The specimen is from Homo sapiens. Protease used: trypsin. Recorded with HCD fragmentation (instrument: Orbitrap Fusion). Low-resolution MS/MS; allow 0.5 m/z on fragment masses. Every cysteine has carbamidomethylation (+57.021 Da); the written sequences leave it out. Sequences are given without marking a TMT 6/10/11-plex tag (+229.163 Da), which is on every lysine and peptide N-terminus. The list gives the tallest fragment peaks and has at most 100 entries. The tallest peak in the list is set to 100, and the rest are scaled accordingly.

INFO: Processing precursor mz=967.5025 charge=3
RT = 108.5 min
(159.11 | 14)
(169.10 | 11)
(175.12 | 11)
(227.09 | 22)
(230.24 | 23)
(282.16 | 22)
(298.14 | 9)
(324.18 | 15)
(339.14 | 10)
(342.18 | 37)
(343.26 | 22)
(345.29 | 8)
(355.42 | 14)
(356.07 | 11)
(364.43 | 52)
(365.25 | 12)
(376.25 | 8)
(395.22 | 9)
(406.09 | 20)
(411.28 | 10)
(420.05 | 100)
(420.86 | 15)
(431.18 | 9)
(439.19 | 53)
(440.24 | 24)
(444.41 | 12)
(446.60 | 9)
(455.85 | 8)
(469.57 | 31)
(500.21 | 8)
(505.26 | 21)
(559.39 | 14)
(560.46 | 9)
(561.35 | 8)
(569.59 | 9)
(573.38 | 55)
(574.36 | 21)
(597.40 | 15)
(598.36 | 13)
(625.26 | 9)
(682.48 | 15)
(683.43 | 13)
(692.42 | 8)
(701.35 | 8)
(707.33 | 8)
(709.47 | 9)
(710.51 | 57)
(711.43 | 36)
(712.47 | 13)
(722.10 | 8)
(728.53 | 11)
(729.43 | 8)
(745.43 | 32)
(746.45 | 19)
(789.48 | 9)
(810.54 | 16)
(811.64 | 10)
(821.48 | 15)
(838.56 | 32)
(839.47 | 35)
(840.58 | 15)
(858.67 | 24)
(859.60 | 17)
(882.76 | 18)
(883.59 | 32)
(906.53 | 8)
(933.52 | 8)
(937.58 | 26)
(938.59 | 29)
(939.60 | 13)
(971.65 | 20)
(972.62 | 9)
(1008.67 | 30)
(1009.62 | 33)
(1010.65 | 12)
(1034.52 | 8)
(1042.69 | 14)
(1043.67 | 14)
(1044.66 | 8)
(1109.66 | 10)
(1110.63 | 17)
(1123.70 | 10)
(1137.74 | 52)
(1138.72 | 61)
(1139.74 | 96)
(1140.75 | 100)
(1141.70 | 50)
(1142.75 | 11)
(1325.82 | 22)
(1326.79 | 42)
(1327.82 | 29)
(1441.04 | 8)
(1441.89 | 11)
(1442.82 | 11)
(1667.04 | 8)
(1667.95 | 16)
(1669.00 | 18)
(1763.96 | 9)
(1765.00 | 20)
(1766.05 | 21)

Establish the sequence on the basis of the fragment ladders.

Given a precursor m/z of 967.5025 and a charge of 3+, the neutral mass equals 2899.486 Da.

Stepping through the y ions from the C-terminus, beginning from water plus a proton (19.018):
y1 175.12: +156.10 = R
y3 431.18: +256.06 = maybe Q + Q
y4 559.39: +128.21 = Q
y5 745.43: +186.04 = W
y6 858.67: +113.24 = L/I
y7 971.65: +112.98 = L/I
y8 1042.69: +71.04 = A
y9 1139.74: +97.05 = P
y10 1325.82: +186.08 = W
y? 1667.04: +341.22 = residues left unassigned
y? 1763.96: +96.92 = P
Delta mass, final y ion to intact peptide (MH+): 1136.53 = residues left unassigned

Series: b; read from: N-terminus; start: a proton (1.007):
b2 444.41: +443.40 = possibly D + V, or L/I + T, after taking off the terminal +229.16 (order not shown)
b3 573.38: +128.97 = E
b4 710.51: +137.13 = H
b5 838.56: +128.05 = Q
b6 937.58: +99.02 = V
b7 1008.67: +71.09 = A
b8 1137.74: +129.07 = E

Partial sequence: <gap 443.40>EHQVAEP<gap 341.22>WPALLWQ<gap 256.06>R. L is written for L/I.

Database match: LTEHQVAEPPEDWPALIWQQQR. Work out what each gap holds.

443.40 Da is [TMT6plex]-LT, whose residues add up to 443.295.
341.22 Da is PED, whose residues add up to 341.122.
256.06 Da is QQ, whose residues add up to 256.117.
The peptide's calculated mass is 2899.482 Da.

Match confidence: 99%
Peak assignments:
* 175.12 = y1
* 431.18 = y3
* 559.39 = y4
* 745.43 = y5
* 858.67 = y6
* 971.65 = y7
* 1042.69 = y8
* 1139.74 = y9
* 1325.82 = y10
* 1667.04 = y13
* 1763.96 = y14
* 882.76 = y14 2+
* 444.41 = b2
* 573.38 = b3
* 710.51 = b4
* 356.07 = b4 2+
* 838.56 = b5
* 420.05 = b5 2+
* 937.58 = b6
* 469.57 = b6 2+
* 1008.67 = b7
* 1137.74 = b8
* 569.59 = b8 2+
* 692.42 = b4-H2O
* 821.48 = b5-NH3
* 1442.82 = b11-H2O
* 722.10 = b11-H2O 2+
* 682.48 = a4
* 810.54 = a5
* 1109.66 = a8
* 159.11 = immonium W
* 574.36 = b3 isotope
* 746.45 = y5 isotope
* 859.60 = y6 isotope
* 972.62 = y7 isotope